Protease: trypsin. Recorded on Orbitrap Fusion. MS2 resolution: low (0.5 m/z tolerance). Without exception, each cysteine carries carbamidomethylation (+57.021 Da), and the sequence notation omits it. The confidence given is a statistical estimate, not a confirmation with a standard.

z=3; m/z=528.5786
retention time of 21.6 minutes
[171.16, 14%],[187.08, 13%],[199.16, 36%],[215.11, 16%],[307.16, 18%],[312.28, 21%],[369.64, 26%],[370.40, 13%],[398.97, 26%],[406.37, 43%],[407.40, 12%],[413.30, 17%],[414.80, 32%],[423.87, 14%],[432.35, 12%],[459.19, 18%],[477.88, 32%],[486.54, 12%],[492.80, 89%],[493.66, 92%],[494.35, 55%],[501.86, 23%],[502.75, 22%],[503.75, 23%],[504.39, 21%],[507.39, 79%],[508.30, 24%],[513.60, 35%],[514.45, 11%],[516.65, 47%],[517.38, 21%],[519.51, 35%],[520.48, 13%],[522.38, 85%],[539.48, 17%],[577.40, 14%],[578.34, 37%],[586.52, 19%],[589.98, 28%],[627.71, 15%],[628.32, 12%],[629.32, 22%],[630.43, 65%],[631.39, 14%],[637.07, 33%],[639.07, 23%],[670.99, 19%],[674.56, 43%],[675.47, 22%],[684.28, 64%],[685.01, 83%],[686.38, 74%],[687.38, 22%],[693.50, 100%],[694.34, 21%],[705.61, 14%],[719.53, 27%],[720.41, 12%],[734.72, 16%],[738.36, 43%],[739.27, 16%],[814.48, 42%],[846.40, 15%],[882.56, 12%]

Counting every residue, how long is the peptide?
Residue count: 14.

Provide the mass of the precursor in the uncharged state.
It comes to 1582.714 Da, via (m/z − 1.00728) × 3.

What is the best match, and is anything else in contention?
#1 VVITGCSECATVCK - high, 99%

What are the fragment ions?
693.50	y12++
507.39	y4
630.43	b6
406.37	y3
738.36	y6
578.34	y5
199.16	b2
637.07	y11++
477.88	y8++
414.80	b8-H2O++
589.98	b11++
719.53	b13++
508.30	y4 13C
503.75	b9++
312.28	b3
586.52	y10++
307.16	y2
539.48	b10++
413.30	b4
739.27	y6 13C
846.40	b8
423.87	b8++
171.16	a2
631.39	b6 13C
407.40	y3 13C

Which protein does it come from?
5,10-methylenetetrahydrofolate reductase (B2M23_04860, A0AAC9QST4), residues 22 to 35 (other genes whose proteins hold it: 1).